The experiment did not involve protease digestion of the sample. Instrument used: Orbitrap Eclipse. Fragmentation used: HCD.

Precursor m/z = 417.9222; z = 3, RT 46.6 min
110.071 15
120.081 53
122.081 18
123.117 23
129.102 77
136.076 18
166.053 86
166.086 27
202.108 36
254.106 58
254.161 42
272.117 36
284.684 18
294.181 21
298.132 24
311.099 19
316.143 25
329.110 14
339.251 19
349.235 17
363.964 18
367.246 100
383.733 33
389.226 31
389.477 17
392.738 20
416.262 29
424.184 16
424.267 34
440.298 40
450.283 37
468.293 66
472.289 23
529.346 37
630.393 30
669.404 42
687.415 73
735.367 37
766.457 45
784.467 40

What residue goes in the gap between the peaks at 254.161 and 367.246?
A gap of 113.085 fits leucine or isoleucine (L/I), residue mass 113.084.

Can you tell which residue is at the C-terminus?
That is leucine or isoleucine (L/I).

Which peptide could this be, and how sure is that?
- RPITPGTLRQL	99%

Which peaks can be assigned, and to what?
b2: 254.161
a3: 339.251
b3-H2O: 349.235
b3: 367.246
y7-H2O^2: 383.733
y7^2: 392.738
y3: 416.262
a4: 440.298
b4-H2O: 450.283
b4: 468.293
y4: 529.346
y5: 630.393
y6-H2O: 669.404
y6: 687.415
y7-H2O: 766.457
y7: 784.467

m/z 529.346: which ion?
The identity of the m/z 529.346 peak is y4: the last 4 residues (LRQL), charge 1+.

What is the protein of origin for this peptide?
UPF0696 protein C11orf68 (C11orf68, Q9H3H3), residues 149 to 159.